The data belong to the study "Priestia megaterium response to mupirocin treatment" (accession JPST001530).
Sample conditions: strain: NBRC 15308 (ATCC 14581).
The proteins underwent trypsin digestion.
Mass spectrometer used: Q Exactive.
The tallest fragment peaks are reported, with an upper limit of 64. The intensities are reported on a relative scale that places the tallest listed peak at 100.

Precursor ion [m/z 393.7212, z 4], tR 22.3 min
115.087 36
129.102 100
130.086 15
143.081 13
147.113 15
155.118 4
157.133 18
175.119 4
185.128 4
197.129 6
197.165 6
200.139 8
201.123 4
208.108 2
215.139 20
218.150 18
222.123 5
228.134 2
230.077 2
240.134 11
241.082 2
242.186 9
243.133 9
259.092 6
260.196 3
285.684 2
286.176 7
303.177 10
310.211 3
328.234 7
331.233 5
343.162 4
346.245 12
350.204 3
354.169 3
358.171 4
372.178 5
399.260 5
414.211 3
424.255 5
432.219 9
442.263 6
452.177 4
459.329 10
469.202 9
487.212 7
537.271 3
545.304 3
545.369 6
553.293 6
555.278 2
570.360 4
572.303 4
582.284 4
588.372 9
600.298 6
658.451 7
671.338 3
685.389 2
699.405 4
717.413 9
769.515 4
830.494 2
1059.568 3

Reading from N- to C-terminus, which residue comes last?
Lysine, i.e. K.

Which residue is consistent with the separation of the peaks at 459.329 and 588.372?
Taking the difference yields 129.043, in agreement with glutamate (E), residue mass 129.043.

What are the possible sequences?
* AAIEKNDLEEIKAK: confident

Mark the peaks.
147.113: y1+, 218.150: y2+, 346.245: y3+, 459.329: y4+, 588.372: y5+, 717.413: y6+, 830.494: y7+, 1059.568: y9+, 143.081: b2+, 129.102: y1-H2O+, 130.086: y1-NH3+, 200.139: y2-H2O+, 201.123: y2-NH3+, 328.234: y3-H2O+, 570.360: y5-H2O+, 285.684: y5-H2O++, 286.176: y5-NH3++, 699.405: y6-H2O+, 350.204: y6-H2O++, 115.087: a2+, 343.162: internal-NDL, 354.169: internal-LEE-H2O, 358.171: internal-KND, 372.178: internal-LEE, 442.263: internal-AIEK, 487.212: internal-EKND

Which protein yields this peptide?
Chaperone protein DnaK (dnaK, P05646), residues 544 to 557.

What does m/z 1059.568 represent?
The signal at m/z 1059.568 is annotated y9+: the last 9 residues (NDLEEIKAK), charge 1+.

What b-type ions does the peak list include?
b2.

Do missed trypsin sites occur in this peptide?
2 left uncut: after K5 and K12.